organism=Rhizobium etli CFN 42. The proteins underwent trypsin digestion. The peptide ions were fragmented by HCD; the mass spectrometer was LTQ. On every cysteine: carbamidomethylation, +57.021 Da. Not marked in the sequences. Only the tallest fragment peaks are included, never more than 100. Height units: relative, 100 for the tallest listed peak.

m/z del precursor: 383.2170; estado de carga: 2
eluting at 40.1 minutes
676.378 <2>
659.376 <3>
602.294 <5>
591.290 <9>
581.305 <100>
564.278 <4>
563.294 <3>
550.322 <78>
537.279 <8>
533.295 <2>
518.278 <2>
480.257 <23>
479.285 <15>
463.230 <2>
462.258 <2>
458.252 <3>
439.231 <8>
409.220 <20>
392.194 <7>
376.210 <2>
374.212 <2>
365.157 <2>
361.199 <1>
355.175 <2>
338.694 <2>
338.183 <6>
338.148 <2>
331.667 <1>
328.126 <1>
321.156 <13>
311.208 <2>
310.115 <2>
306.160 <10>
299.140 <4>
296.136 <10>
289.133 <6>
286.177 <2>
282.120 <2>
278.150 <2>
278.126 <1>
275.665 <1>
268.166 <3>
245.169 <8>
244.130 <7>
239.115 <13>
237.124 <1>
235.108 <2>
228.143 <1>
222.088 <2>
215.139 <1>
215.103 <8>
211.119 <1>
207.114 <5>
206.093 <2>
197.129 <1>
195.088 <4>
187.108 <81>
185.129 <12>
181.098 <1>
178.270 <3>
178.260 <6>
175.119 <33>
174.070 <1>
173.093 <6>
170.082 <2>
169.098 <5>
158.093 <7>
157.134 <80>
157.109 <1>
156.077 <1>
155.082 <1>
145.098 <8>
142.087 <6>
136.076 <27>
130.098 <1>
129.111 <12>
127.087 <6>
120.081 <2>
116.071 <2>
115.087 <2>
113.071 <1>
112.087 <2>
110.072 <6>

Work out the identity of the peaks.
175.119 [y1 +R]; 338.183 [y2 +Y]; 409.220 [y3 +A]; 480.257 [y4 +A]; 581.305 [y5 +T]; 185.129 [b2 +AI]; 286.177 [b3 +T]; 157.109 [y1-H2O]; 158.093 [y1-NH3]; 321.156 [y2-NH3]; 392.194 [y3-NH3]; 463.230 [y4-NH3]; 563.294 [y5-H2O]; 564.278 [y5-NH3]; 676.378 [y6-H2O]; 338.694 [y6-H2O^2]; 268.166 [b3-H2O]; 157.134 [a2]; 374.212 [p-H2O^2]; 145.098 [int(TA-CO)]; 155.082 [int(TA-H2O)]; 173.093 [int(TA)]; 197.129 [int(IT-H2O)]; 207.114 [int(AY-CO)]; 215.139 [int(IT)]; 235.108 [int(AY)]; 244.130 [int(TAA)]; 112.087 [imm(R-NH3)]; 136.076 [imm(Y)]

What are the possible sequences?
AITAAYR 0.99

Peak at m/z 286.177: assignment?
m/z 286.177, ion b3, the first 3 residues (AIT), charge 1+.

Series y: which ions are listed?
y1, y2, y3, y4 and y5.

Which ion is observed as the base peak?
For m/z 581.305, the assignment is y5: the last 5 residues (TAAYR), charge 1+.